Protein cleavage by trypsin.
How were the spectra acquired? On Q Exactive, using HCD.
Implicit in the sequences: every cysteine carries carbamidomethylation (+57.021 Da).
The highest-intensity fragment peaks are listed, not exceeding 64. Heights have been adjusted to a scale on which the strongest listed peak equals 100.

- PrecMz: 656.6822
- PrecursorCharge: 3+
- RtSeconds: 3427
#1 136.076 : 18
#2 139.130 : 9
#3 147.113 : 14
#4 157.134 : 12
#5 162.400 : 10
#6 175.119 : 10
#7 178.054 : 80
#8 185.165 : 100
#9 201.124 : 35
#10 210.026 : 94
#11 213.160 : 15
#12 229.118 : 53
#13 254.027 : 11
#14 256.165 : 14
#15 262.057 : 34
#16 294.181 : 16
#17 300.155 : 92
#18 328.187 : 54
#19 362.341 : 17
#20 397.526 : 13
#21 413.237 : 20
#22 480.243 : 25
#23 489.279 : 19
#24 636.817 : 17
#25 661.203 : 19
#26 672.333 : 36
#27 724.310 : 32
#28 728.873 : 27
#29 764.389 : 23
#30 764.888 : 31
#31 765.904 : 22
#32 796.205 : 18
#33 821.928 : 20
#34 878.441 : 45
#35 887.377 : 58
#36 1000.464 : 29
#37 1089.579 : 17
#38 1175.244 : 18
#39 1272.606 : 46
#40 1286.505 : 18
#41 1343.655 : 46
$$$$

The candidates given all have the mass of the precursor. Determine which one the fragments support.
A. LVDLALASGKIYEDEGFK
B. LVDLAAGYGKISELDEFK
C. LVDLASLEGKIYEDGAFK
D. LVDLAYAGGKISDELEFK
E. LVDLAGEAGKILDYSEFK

A; LVDLALASGKIYEDEGFK.

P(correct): 99%
Peak labels: 136.076 immonium Y, 147.113 y1, 185.165 a2, 201.124 int(DL-CO), 213.160 b2, 229.118 int(DL), 256.165 int(ALA), 294.181 y2, 300.155 int(DLA), 328.187 b3, 413.237 int(DLAL), 480.243 y4, 636.817 y11++, 672.333 y12++, 724.310 y6, 728.873 y13++, 764.389 y14++, 764.888 y14++ 13C, 878.441 y16++, 887.377 y7, 1000.464 y8, 1272.606 y11, 1343.655 y12